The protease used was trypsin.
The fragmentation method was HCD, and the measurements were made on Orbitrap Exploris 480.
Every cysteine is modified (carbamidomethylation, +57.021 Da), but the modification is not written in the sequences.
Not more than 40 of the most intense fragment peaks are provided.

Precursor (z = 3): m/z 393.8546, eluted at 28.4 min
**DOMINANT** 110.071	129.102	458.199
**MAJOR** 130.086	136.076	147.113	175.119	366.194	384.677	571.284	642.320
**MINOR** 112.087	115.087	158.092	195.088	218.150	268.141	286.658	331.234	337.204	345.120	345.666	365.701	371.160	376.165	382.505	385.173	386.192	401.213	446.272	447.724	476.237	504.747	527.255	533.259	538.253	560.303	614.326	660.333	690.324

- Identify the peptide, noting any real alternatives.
  NGGGYSSRPQ(deam)R - very strong, 98%

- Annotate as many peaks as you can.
  136.076	imm(Y)
175.119	y1
366.194	y6^2
112.087	imm(R-17)
476.237	y8^2
401.213	y3
533.259	y10^2
504.747	y9^2
447.724	y7^2
158.092	y1-17

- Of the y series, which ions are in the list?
  y1, y3, y6, y7, y8, y9 and y10.

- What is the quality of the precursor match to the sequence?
  That is an error of -0.7 ppm, since the calculated m/z is 393.8549.